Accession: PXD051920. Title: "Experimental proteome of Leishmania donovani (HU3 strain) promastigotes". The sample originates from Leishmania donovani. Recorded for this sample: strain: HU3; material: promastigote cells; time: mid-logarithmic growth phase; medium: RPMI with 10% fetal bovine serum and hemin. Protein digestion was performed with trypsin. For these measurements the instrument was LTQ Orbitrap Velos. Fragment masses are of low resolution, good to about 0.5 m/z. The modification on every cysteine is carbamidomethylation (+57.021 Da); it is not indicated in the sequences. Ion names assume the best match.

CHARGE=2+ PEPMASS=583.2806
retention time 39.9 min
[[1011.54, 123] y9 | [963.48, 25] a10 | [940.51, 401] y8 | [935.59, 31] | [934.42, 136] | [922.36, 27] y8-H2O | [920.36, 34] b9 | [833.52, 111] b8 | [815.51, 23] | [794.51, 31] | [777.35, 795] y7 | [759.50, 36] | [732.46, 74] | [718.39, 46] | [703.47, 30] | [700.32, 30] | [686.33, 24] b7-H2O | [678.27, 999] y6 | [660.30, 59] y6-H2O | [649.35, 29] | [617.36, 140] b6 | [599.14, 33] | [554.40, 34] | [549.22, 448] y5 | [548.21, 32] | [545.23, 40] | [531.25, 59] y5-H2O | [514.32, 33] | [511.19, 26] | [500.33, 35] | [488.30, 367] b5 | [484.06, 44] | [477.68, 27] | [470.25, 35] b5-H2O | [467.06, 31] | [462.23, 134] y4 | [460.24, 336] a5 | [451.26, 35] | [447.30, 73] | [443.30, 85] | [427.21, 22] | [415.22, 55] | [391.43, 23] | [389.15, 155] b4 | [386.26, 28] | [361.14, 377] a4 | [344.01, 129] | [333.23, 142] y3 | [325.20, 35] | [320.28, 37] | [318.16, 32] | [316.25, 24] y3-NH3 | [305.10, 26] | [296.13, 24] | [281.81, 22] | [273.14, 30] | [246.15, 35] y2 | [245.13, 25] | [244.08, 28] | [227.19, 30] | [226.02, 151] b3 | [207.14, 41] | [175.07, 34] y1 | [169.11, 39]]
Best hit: GPAYVESESAR (secure)
Formula: C49H76N14O19
Precursor mass error: +4.7 ppm
Share of listed intensity explained: 76%
Bonds covered: 9 of 10
From protein: protein disulfide-isomerase (CGC20_4875, A0A3S7WZP2)
Residues: 335-345
Protein's organism: Leishmania donovani
Precursor neutral mass: 1164.547 Da
Residues whose order the peaks leave open: G1-P2